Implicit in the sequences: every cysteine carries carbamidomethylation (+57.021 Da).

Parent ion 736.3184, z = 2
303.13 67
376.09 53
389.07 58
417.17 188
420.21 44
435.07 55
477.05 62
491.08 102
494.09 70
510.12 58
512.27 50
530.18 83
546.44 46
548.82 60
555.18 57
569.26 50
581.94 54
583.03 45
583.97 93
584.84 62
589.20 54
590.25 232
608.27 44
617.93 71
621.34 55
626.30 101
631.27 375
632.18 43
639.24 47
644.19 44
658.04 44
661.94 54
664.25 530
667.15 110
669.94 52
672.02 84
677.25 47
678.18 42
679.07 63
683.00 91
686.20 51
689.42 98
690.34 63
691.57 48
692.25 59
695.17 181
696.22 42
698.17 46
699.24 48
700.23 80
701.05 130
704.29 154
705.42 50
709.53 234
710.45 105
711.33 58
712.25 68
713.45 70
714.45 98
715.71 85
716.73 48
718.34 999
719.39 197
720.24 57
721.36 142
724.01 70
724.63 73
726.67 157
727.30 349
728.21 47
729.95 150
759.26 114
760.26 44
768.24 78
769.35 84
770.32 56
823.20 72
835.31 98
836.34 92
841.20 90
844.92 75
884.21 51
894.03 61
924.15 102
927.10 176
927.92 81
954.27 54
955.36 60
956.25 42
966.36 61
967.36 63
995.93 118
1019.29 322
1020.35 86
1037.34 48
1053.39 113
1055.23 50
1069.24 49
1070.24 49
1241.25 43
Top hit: EM[+31.9898]CPYQTLNQR - 0.90
Monoisotopic mass: 1470.6231 Da; Bonds covered: 8 of 10; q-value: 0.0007; Protein: Ribosome modulation factor (rmf, P0AFW3); Location: 27-37; Order not fixed by the main ion series: P4-Y5, Q10-R11
What each peak is: {"303.13": "y2 +QR", "417.17": "y3 +N", "530.18": "y4 +L", "631.27": "y5 +T", "759.26": "y6 +Q", "1019.29": "y8 +PY", "590.25": "y9 2+ +C", "672.02": "y10 2+ +M[+31.9898]", "841.20": "b6", "1055.23": "b8 +TL", "512.27": "y4-H2O", "435.07": "b3-H2O", "695.17": "b5-H2O", "823.20": "b6-H2O", "924.15": "b7-H2O", "1037.34": "b8-H2O", "727.30": "p-H2O 2+", "632.18": "y5 iso1", "696.22": "b5-H2O iso1", "760.26": "y6 iso1", "1020.35": "y8 iso1"}

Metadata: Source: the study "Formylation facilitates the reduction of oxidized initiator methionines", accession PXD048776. Source species: Escherichia coli. Recorded for this sample: method: C18 nanoLC, Orbitrap Fusion Lumos, positive mode, DDA CID. Enzyme: trypsin. MS/MS fragmentation: CID. Fragment m/z values are accurate only to about 0.5.